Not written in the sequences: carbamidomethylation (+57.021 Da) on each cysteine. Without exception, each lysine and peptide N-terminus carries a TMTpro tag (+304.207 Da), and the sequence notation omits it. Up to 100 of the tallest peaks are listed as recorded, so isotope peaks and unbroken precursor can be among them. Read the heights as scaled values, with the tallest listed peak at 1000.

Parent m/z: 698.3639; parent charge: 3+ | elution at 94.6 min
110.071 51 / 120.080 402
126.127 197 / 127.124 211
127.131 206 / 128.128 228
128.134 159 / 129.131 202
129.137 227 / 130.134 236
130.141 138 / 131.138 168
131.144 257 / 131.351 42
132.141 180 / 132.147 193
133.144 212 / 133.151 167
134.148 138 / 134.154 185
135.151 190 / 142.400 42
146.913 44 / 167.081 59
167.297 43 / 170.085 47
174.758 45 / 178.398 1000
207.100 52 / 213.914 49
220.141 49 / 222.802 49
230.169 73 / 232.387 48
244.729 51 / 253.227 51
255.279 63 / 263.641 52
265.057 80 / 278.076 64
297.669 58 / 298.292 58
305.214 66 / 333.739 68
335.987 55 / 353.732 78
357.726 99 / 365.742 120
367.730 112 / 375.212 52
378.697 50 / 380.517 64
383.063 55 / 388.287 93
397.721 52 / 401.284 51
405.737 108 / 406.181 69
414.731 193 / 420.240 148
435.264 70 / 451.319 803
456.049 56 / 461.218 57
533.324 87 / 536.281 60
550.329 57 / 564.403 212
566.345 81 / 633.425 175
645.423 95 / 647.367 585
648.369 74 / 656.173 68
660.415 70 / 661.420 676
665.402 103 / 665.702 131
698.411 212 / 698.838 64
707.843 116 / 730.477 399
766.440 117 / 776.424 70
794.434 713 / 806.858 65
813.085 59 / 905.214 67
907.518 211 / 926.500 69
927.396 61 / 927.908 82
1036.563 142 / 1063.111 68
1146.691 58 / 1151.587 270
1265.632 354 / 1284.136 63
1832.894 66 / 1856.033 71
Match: DLNFLEDNPS[Phospho]LK
How sure: 0.99
Modified residues: phosphorylation on S10
Elemental formula: C78[13C]14H148N17[15N]4O31P
Calculated mass: 2092.0739 Da
Backbone bonds with an ion: 10 of 11
Source protein: Serine/threonine-protein kinase SIK2 (SIK2, Q9H0K1)
Position in protein: 525-536
Organism: Homo sapiens
Order not shown by the fragments: P9-S10
Matched peaks:
immonium F	120.080
tag reporter	126.127
tag reporter	127.124
tag reporter	127.131
tag reporter	128.128
tag reporter	128.134
tag reporter	129.131
tag reporter	129.137
tag reporter	130.134
tag reporter	130.141
tag reporter	131.138
tag reporter	131.144
tag reporter	132.141
tag reporter	132.147
tag reporter	133.144
tag reporter	133.151
tag reporter	134.148
tag reporter	134.154
tag reporter	135.151
int. PS[Phospho]	265.057
whole tag	305.214
y4-H3PO4²⁺	365.742
y4²⁺	414.731
b1	420.240
y1	451.319
b2	533.324
y2	564.403
y3-H3PO4	633.425
b3	647.367
b3 M+1	648.369
p-H3PO4³⁺	665.702
y4-H3PO4	730.477
a4	766.440
b4-H2O	776.424
b4	794.434
b5	907.518
b6	1036.563
b7	1151.587
b8	1265.632

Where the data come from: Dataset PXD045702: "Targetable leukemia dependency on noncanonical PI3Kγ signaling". Species sampled: Homo sapiens. Experimental condition: extract: phosphopeptide enrichment (Fe-NTA). The protease used was trypsin. How were the spectra acquired? On Orbitrap Fusion Lumos, using HCD.